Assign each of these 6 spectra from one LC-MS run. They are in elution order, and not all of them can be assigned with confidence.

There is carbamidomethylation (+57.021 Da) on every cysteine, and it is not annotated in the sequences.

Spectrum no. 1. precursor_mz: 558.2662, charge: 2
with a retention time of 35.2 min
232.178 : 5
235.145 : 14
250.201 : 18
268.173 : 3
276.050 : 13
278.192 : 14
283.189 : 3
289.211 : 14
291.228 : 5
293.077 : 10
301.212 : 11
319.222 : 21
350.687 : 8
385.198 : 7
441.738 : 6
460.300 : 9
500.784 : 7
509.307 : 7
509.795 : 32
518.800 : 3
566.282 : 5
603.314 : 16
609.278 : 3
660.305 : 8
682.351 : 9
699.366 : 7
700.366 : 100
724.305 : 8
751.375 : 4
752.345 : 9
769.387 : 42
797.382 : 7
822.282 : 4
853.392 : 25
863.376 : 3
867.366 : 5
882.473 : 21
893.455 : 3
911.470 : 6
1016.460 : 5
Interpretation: VYTY[Phospho]IQSR[Label:13C(6)]
Posterior probability: 0.85
Could also be: -
Molecular formula: C41[13C]6H73N12O17P
Residues the ladder does not order: I5-Q6, S7-R8
Peak identities:
a2: 235.145
y2: 268.173
y4: 509.307
y5: 752.345
y6: 853.392
y7: 1016.460

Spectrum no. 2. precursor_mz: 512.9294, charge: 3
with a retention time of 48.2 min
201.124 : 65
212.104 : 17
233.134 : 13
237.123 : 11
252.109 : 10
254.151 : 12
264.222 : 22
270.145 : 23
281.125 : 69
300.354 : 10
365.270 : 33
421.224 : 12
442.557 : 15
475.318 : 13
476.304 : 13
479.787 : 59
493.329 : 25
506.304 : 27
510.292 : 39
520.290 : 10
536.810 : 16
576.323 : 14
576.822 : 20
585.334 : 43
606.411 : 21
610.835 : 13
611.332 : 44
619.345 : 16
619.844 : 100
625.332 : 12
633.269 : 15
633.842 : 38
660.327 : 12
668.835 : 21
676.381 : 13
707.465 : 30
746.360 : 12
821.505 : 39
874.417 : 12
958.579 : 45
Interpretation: SLS[Phospho]PNHNTLQTLK[Label:2H(4)]
Posterior probability: 0.99
Could also be: -
Molecular formula: C62H102[2H]4N19O24P
Residues the ladder does not order: S1-L2, L12-K13
Peak identities:
b2: 201.124
internal PN: 212.104
internal NH: 252.109
y2: 264.222
b3-H3PO4: 270.145
y3: 365.270
y4-H2O: 475.318
y4-NH3: 476.304
y8^2: 479.787
y4: 493.329
y9^2: 536.810
y10-H2O^2: 576.323
y10-NH3^2: 576.822
y10^2: 585.334
y5: 606.411
y11-H3PO4^2: 619.844
y11-NH3^2: 660.327
y11^2: 668.835
y12-H3PO4^2: 676.381
y6: 707.465
y7: 821.505

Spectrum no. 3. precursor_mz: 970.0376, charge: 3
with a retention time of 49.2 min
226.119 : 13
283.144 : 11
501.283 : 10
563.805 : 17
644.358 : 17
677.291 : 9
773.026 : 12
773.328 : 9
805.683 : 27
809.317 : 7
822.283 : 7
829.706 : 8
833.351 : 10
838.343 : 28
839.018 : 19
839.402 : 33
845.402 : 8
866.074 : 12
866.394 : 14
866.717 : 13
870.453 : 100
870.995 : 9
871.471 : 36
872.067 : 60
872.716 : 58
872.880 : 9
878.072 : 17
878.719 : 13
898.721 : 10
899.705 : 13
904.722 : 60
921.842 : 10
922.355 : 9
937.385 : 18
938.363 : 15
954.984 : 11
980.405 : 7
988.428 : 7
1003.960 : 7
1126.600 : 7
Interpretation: KAPS[Phospho]ASDS[Phospho]DS[Phospho]KADS[Phospho]DGAKPEPVAMAR
Posterior probability: 0.15
Could also be: KAPS[Phospho]AS[Phospho]DS[Phospho]DSKADS[Phospho]DGAKPEPVAMAR - 0.10; KAPS[Phospho]AS[Phospho]DSDS[Phospho]KADS[Phospho]DGAKPEPVAMAR - 0.10; KAPSAS[Phospho]DS[Phospho]DS[Phospho]KADS[Phospho]DGAKPEPVAMAR - 0.10
Same sequence; the site is what is uncertain.
Peak identities, assuming the first:
y11^2: 563.805
y6: 644.358
y8: 870.453
prec-H3PO4^3: 937.385
y11: 1126.600

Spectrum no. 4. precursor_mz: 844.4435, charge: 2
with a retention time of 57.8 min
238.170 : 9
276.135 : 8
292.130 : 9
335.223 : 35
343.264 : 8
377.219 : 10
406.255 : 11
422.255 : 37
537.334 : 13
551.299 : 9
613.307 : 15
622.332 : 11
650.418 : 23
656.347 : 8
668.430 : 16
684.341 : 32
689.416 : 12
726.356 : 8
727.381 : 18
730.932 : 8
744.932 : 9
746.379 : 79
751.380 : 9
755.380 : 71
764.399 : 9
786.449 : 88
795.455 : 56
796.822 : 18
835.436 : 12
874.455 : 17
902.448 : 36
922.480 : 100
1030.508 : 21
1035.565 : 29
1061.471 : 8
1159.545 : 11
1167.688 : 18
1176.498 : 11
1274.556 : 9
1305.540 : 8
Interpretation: ET[Phospho]PIK[Label:2H(4)]IPVNSTGTDK[Label:2H(4)]
Posterior probability: 0.90
Could also be: -
Molecular formula: C69H111[2H]8N18O28P
Residues the ladder does not order: E1-T2, P3-I4, P7-V8, N9-K15
Peak identities:
internal PIK[Label:2H(4)]: 343.264
b6-H3PO4: 668.430
y13^2: 689.416
y7: 726.356
y14-H3PO4^2: 730.932
prec-H3PO4^2: 795.455
prec-H2O^2: 835.436
y9: 922.480
y10: 1035.565
y11: 1167.688

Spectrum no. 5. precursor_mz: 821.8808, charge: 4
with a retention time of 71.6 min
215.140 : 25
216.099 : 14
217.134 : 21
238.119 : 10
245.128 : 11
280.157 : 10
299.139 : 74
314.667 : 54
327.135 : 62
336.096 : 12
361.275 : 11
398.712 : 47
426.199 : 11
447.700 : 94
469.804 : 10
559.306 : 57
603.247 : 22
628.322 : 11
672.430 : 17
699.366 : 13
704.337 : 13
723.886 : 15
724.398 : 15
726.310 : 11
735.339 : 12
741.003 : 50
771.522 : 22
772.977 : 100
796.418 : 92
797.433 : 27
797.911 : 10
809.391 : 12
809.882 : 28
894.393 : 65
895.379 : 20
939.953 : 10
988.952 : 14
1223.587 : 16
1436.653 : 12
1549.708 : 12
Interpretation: YYVNTTTNETTWER[Label:13C(6)]PSSSPGIPAS[Phospho]PGSHR[Label:13C(6)]
Posterior probability: 0.60
Could also be: -
Peak identities:
internal NT: 216.099
y5^2: 280.157
a2: 299.139
y6-H3PO4^2: 314.667
b2: 327.135
internal PAS[Phospho]: 336.096
y8-H3PO4^2: 398.712
b3: 426.199
y8^2: 447.700
y5: 559.306
y6-H3PO4: 628.322
y7-H3PO4: 699.366
y6: 726.310
y8-H3PO4: 796.418
y8: 894.393

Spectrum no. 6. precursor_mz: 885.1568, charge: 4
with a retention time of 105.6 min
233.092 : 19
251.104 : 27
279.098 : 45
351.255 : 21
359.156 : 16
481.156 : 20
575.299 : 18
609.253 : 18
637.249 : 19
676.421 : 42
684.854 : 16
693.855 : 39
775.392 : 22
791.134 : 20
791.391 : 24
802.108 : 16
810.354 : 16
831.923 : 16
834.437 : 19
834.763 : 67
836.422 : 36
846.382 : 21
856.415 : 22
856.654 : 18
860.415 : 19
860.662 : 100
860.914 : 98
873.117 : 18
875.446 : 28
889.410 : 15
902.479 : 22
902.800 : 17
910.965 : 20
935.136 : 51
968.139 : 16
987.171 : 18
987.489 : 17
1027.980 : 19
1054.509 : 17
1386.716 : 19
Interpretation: YDSDGVWDPEK[Label:2H(4)]WHASLYPAS[Phospho]GR[Label:13C(6)]SS[Phospho]PVESLK[Label:2H(4)]
Posterior probability: 0.50
Could also be: YDSDGVWDPEK[Label:2H(4)]WHASLYPASGR[Label:13C(6)]S[Phospho]S[Phospho]PVESLK[Label:2H(4)] - 0.25; YDSDGVWDPEK[Label:2H(4)]WHASLYPAS[Phospho]GR[Label:13C(6)]S[Phospho]SPVESLK[Label:2H(4)] - 0.10
Same sequence; the site is what is uncertain.
Peak identities, assuming the first:
a2: 251.104
b2: 279.098
y3: 351.255
internal SDGV: 359.156
b4: 481.156
y10^2: 575.299
a6: 609.253
b6: 637.249
y6: 676.421
y13-H3PO4^2: 693.855
y14-H3PO4^2: 775.392
b13^2: 810.354
y15-H3PO4^2: 831.923
prec-H3PO4^4: 860.662
prec-H3PO4^4+i: 860.914
y16-H3PO4^2: 875.446
y17-H3PO4^2: 910.965
y13-H3PO4: 1386.716

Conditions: Sample from Homo sapiens. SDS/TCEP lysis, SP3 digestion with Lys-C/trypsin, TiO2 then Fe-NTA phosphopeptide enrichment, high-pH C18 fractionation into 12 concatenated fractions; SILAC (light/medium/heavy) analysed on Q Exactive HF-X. Recorded for this sample: strain: Jurkat (CD22BBz CAR clone) co-incubated with NALM6; material: cells; time: 15 min co-incubation; extract: phosphopeptides (TiO2 and Fe-NTA enrichment); fraction: high pH fraction 6. The proteins were cleaved with trypsin. Fragment spectra were generated by HCD and measured on Q Exactive HF-X.